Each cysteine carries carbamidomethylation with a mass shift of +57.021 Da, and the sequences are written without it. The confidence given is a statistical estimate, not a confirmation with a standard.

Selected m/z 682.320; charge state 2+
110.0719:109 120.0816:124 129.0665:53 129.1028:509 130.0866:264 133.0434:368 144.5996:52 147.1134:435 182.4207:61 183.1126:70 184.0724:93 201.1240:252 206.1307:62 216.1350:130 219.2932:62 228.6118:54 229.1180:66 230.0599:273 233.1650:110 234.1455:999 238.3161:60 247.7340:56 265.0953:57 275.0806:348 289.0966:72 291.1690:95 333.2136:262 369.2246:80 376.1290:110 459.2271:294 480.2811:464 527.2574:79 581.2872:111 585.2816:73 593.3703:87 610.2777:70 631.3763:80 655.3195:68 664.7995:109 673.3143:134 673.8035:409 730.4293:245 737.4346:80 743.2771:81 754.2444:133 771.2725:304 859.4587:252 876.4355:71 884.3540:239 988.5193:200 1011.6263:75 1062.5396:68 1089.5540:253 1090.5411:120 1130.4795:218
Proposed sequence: CNTEEHIFVSK, 0.99
Mods: only the fixed ones
Elemental formula: C58H90N16O20S
Explained intensity: 70%
Protein: Lysosome-associated membrane glycoprotein 1 (Lamp1, P11438)
Taxon: Mus musculus
Stretches of unproven order: C1-N2
Assignments:
* 110.07 = Imm-H
* 120.08 = Imm-F
* 129.10 = y1-H2O
* 130.09 = y1-NH3
* 133.04 = a1
* 147.11 = y1
* 216.14 = y2-H2O
* 234.15 = y2
* 275.08 = b2
* 333.21 = y3
* 376.13 = b3
* 480.28 = y4
* 527.26 = int EHIF
* 593.37 = y5
* 673.31 = precursor-H2O²⁺
* 673.80 = precursor-NH3²⁺
* 730.43 = y6
* 743.28 = a6
* 754.24 = b6-NH3
* 771.27 = b6
* 859.46 = y7
* 884.35 = b7
* 988.52 = y8
* 1089.55 = y9
* 1130.48 = b9

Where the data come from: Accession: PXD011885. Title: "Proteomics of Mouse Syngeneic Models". Organism(s): Mus musculus. Sample details: strain: EL4; tumor type: T cell lymphoma; extract: membrane-enriched fraction. Cleavage enzyme: trypsin. Run on Q Exactive, fragmented with HCD.